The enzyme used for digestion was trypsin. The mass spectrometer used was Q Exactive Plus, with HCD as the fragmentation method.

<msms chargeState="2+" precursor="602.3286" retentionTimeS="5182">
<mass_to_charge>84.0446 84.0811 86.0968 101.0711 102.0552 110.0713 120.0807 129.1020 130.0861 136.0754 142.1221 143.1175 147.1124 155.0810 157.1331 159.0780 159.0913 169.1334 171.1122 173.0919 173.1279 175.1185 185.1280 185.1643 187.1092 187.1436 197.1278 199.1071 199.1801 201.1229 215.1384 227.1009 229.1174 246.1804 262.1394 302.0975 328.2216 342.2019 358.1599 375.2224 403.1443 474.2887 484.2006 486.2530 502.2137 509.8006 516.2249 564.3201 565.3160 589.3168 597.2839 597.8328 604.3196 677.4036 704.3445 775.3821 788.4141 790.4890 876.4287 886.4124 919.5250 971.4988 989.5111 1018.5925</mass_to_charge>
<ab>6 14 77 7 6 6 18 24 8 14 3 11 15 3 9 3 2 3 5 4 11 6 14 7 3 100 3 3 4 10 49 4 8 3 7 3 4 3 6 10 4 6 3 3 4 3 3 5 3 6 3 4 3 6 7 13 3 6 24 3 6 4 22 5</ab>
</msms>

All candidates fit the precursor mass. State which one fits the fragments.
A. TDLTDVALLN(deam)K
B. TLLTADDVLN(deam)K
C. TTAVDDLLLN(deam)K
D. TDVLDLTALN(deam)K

The answer is B. The b and y ion matches total 3 for A, 11 for B, 3 for C and 3 for D.

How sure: 99%
Peak annotations: 187.1436 (a_2); 86.0968 (immonium L/I); 215.1384 (b_2); 876.4287 (y_8); 129.1020 (y_1-18); 989.5111 (y_9); 147.1124 (y_1); 84.0811 (immonium K-17); 775.3821 (y_7); 201.1229 (internal LN(deam)-28); 375.2224 (y_3); 229.1174 (internal LN(deam)); 130.0861 (y_1-17); 704.3445 (y_6); 262.1394 (y_2); 474.2887 (y_4); 589.3168 (y_5); 971.4988 (y_9-18); 403.1443 (internal TADD); 328.2216 (b_3); 173.0919 (internal TA); 197.1278 (b_2-18); 486.2530 (y_9-18^2+); 155.0810 (internal TA-18); 302.0975 (internal ADD)